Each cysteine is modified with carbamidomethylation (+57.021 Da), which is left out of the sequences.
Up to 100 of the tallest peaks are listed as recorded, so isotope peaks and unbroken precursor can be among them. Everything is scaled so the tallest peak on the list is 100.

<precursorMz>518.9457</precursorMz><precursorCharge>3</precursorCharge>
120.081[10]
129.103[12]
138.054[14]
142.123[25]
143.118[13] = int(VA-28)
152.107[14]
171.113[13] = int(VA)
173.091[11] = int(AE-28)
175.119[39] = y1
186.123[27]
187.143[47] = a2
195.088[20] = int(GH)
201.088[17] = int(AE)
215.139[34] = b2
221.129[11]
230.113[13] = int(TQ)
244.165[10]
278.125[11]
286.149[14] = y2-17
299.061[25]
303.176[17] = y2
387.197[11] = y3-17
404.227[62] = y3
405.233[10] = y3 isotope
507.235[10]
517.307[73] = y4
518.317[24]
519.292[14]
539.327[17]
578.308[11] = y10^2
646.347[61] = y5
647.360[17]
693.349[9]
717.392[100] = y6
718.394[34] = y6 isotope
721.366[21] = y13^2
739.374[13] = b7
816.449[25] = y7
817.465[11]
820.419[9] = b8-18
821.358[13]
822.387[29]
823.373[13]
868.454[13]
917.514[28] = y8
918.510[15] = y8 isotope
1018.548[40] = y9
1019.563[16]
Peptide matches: {"LTQGHTTVAELTQR": "99%"}
Modifications: none
Calculated mass: 1553.8162 Da
Precursor mass error: -0.6 ppm
Share of listed intensity explained: 69%
Cleavages seen: 12 of 13
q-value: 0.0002
Precursor neutral mass: 1553.815 Da

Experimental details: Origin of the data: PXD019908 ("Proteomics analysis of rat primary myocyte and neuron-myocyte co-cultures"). This one is from Rattus norvegicus. Digestion of the proteins employed trypsin. The data come from Q Exactive.